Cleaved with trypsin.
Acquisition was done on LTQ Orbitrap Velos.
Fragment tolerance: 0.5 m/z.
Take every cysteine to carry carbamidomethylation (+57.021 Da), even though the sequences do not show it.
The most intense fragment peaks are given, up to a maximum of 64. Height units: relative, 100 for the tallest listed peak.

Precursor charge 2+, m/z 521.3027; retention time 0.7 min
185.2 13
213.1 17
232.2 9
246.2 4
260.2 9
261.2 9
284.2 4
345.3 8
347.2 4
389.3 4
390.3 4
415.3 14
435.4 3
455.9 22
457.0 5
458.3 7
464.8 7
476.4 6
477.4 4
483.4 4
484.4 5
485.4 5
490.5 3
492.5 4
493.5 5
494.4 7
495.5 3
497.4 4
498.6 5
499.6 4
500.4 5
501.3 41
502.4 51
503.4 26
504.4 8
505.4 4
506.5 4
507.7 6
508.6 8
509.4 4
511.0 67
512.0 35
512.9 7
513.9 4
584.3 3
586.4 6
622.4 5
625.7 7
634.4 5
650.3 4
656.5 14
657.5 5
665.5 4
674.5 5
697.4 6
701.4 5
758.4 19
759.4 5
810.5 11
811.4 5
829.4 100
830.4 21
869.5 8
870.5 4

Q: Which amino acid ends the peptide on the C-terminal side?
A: The residue is arginine (R).

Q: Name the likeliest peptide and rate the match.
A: IVAGDQIIGR
Probability: 0.99

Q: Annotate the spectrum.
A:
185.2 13 a2
213.1 17 b2
232.2 9 y2
246.2 4 ?
260.2 9 ?
261.2 9 ?
284.2 4 b3
345.3 8 y3
347.2 4 ?
389.3 4 ?
390.3 4 ?
415.3 14 y8++
435.4 3 ?
455.9 22 y9-H2O++
457.0 5 ?
458.3 7 y4
464.8 7 ?
476.4 6 ?
477.4 4 ?
483.4 4 ?
484.4 5 ?
485.4 5 ?
490.5 3 ?
492.5 4 ?
493.5 5 ?
494.4 7 ?
495.5 3 ?
497.4 4 ?
498.6 5 ?
499.6 4 ?
500.4 5 ?
501.3 41 ?
502.4 51 ?
503.4 26 ?
504.4 8 ?
505.4 4 ?
506.5 4 ?
507.7 6 ?
508.6 8 ?
509.4 4 ?
511.0 67 ?
512.0 35 ?
512.9 7 ?
513.9 4 ?
584.3 3 b6
586.4 6 y5
622.4 5 ?
625.7 7 ?
634.4 5 ?
650.3 4 ?
656.5 14 ?
657.5 5 ?
665.5 4 ?
674.5 5 ?
697.4 6 b7
701.4 5 y6
758.4 19 y7
759.4 5 y7 isotope
810.5 11 b8
811.4 5 ?
829.4 100 y8
830.4 21 y8 isotope
869.5 8 ?
870.5 4 ?

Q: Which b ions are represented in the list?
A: b2, b3, b6, b7 and b8.

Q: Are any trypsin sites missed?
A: None were missed.

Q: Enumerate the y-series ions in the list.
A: y2, y3, y4, y5, y6, y7 and y8.

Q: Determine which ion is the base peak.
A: The peak at m/z 829.4 comes from y8, that is, the last 8 residues (AGDQIIGR), charge 1+.